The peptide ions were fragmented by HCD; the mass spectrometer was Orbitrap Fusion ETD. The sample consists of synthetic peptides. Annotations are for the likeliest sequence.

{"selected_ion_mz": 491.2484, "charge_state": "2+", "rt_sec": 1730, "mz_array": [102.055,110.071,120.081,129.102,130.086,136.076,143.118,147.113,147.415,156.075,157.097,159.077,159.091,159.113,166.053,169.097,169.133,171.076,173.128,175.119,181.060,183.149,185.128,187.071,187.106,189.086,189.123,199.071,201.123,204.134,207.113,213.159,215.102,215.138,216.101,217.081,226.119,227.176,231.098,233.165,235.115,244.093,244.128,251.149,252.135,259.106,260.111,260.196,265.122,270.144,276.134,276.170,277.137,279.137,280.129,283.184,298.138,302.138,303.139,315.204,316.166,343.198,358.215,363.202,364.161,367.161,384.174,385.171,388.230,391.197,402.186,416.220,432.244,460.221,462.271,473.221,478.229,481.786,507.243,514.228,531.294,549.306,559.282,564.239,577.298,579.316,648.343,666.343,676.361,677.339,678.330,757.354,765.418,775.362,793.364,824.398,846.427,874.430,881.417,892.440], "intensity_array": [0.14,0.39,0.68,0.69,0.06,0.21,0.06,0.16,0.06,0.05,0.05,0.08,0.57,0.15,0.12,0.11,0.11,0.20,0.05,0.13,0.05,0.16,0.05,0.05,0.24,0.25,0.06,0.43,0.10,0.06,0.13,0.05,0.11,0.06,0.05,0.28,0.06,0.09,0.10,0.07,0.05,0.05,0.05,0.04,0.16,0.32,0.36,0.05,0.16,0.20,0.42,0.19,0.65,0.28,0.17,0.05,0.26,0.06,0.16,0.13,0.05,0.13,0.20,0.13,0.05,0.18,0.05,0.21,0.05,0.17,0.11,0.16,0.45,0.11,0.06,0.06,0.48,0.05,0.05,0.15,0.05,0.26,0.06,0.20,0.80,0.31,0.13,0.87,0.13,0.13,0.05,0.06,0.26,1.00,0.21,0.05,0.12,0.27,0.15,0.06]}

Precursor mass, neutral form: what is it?
980.482 Da = 2 × (m/z − 1.00728).

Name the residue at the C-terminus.
The residue is alanine (A).

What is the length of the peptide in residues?
9 residues in total.

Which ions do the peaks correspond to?
y2 189.123
y4 432.244
y5 579.316
y6 666.343
y7 765.418
b2 217.081
b7 793.364
b8 892.440
y6-H2O 648.343
b2-H2O 199.071
b3-H2O 298.138
b4-H2O 385.171
b7-H2O 775.362
b8-H2O 874.430
a1 102.055
a2 189.086
internal KDV 343.198
internal SFK 363.202
internal FKD 391.197
internal VSFK 462.271
internal SFKD 478.229
immonium F 120.081

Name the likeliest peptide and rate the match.
1. ESVSFKDVA 99%

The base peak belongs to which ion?
The m/z 775.362 peak is b7-H2O, meaning the first 7 residues (ESVSFKD), charge 1+ after loss of water.

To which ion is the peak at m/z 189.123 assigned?
The ion at m/z 189.123 is y2, corresponding to the last 2 residues (VA), charge 1+.

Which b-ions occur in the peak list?
b2, b7 and b8.

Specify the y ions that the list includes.
y2, y4, y5, y6 and y7.